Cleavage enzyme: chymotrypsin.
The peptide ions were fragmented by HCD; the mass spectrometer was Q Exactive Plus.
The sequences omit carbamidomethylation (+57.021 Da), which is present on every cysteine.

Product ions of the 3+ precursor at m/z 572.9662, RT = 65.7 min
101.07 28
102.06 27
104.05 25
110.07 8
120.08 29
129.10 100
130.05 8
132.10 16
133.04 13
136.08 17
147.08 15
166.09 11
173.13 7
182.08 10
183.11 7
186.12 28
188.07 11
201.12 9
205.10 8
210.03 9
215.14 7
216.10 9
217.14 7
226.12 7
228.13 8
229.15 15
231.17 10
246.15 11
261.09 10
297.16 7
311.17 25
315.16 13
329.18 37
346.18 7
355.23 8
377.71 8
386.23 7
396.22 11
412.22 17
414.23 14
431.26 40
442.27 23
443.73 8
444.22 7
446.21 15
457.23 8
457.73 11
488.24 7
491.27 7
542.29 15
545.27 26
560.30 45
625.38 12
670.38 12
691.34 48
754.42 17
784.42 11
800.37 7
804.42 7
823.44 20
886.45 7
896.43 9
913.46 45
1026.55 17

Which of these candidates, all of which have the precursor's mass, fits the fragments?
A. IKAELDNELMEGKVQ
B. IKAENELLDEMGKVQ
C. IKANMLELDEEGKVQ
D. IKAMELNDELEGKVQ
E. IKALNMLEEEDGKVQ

Candidate A: IKAELDNELMEGKVQ.

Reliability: 98%
Fragment ions: 101.07 -> imm Q, 102.06 -> imm E, 104.05 -> imm M, 130.05 -> y1-NH3, 147.08 -> y1, 228.13 -> y2-H2O, 246.15 -> y2, 297.16 -> internal EGK-H2O, 311.17 -> internal KAE-H2O, 315.16 -> internal EGK, 329.18 -> internal KAE, 346.18 -> y6++, 431.26 -> y4, 442.27 -> b4, 446.21 -> internal MEGK, 457.23 -> b8++, 542.29 -> y5-H2O, 560.30 -> y5, 670.38 -> b6, 691.34 -> y6, 784.42 -> b7, 804.42 -> y7, 896.43 -> b8-NH3, 913.46 -> b8, 1026.55 -> b9